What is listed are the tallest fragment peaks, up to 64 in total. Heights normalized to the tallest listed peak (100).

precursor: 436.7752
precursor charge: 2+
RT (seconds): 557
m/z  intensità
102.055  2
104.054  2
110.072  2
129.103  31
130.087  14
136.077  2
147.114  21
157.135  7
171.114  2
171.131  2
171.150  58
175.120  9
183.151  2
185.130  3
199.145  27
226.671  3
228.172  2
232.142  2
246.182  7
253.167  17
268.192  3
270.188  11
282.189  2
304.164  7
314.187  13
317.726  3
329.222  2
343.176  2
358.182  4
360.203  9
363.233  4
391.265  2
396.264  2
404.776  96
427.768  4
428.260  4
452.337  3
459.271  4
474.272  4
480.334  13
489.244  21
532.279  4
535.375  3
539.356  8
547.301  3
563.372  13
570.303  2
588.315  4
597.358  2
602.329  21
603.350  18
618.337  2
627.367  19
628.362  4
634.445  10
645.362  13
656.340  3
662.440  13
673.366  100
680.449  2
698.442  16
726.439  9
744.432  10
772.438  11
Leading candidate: IRPLM(ox)VK, probable, 95%
Mods: oxidation on M5
Chemical formula: C39H73N11O9S
Protein: Septum site-determining protein MinD (DEACI_0055, A0A8S0VVG4)
Residues: 174-180
Taxon: Acididesulfobacillus acetoxydans
Precursor neutral mass: 871.536 Da
Stretches of unproven order: I1-R2, P3-L4
Marked peaks: 104.054 [immonium M], 129.103 [y1-H2O+], 130.087 [y1-NH3+], 147.114 [y1+], 228.172 [y2-H2O+], 246.182 [y2+], 253.167 [b2-NH3+], 314.187 [b5++], 329.222 [y3-CH4SO+], 358.182 [internal PLM(ox)], 404.776 [precursor-CH4SO++], 427.768 [precursor-H2O++], 428.260 [precursor-NH3++], 452.337 [a4+], 480.334 [b4+], 539.356 [y5-CH4SO+], 563.372 [b5-CH4SO+], 603.350 [y5+], 627.367 [b5+], 662.440 [b6-CH4SO+], 698.442 [a6+], 726.439 [b6+]
Another precursor seems to contribute: VVAIEQGR, charge 2, m/z 436.26; its peaks: 175.120 [y1+], 199.145 [b2+], 232.142 [y2+], 360.203 [y3+], 489.244 [y4+], 602.329 [y5+], 673.366 [y6+], 772.438 [y7+]

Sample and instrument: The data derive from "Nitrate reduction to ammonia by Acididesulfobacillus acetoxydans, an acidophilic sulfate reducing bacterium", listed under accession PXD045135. Species of origin: Acididesulfobacillus acetoxydans. Recorded for this sample: strain: DSM 29876; material: cells; medium: anoxic basal medium with glycerol and yeast extract; time: mid-exponential phase; treatment: sulfate as electron acceptor (20 mM sulfate). The sample was digested using trypsin. Fragmentation by HCD; spectra measured on Orbitrap Exploris 480.